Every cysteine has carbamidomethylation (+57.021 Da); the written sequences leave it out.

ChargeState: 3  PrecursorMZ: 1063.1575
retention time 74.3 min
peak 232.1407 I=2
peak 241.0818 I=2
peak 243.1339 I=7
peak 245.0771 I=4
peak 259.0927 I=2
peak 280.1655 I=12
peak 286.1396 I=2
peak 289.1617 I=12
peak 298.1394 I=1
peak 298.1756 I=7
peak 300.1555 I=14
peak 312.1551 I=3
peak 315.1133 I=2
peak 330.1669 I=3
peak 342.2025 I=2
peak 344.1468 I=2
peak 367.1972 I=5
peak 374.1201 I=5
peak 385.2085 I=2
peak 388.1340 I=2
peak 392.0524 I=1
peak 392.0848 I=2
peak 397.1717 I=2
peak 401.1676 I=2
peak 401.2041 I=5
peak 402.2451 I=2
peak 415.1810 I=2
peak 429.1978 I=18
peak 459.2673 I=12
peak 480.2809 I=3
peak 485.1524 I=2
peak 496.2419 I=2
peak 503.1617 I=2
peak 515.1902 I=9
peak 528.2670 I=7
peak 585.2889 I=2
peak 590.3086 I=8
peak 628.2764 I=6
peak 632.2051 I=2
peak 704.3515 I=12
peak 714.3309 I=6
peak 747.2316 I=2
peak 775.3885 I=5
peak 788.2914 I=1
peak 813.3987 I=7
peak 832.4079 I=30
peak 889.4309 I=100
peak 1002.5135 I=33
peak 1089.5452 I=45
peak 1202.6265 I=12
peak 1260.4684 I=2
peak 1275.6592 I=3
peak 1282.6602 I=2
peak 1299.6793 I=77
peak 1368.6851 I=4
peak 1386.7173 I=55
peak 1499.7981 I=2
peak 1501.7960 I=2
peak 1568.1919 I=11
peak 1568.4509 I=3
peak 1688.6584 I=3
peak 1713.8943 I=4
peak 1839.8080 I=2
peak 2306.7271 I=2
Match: DAIEVGEVDEEEEDEISPLSLGGANMGIGGR
Probability correct: 99%
Also possible: none found
PTMs: none
Share of listed intensity explained: 88%
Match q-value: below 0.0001
Neutral mass: 3186.451 Da
Order taken from the database: D1-I3, D9-E15, G30-R31
Peak labels: 232.14 (y2), 241.08 (internal EE-H2O), 243.13 (internal IE), 245.08 (internal DE), 259.09 (internal EE), 280.17 (internal ISP-H2O), 286.14 (internal EVG), 289.16 (y3), 298.18 (internal ISP), 300.16 (b3), 312.16 (internal EIS-H2O), 330.17 (internal EIS), 342.20 (internal IEV), 344.15 (internal EVD), 374.12 (internal DEE), 385.21 (internal VGEV), 388.13 (internal EEE), 401.17 (internal GEVD), 401.20 (a4), 402.25 (y4), 415.18 (internal EVGE), 429.20 (b4), 459.27 (y5), 503.16 (internal DEEE), 528.27 (b5), 585.29 (b6), 590.31 (y6), 704.35 (y7), 714.33 (b7), 775.39 (y8), 813.40 (b8), 832.41 (y9), 889.43 (y10), 1002.51 (y11), 1089.55 (y12), 1202.63 (y13), 1282.66 (y14-NH3), 1299.68 (y14), 1386.72 (y15), 1499.80 (y16), 1688.66 (b15)

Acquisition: Source species: Schistosoma mansoni. The study maps the proteins of the esophagus and gut of adult Schistosoma mansoni to find vaccine candidates targeted by protective immunity. Dissected esophageal fragments and male heads were compared by shotgun proteomics with the posterior third of the male body, used as a reference proteome for relative quantification. Sample details: material: esophageal fragment; time: adult, 45 days after mouse infection. Proteins were subjected to digestion with trypsin.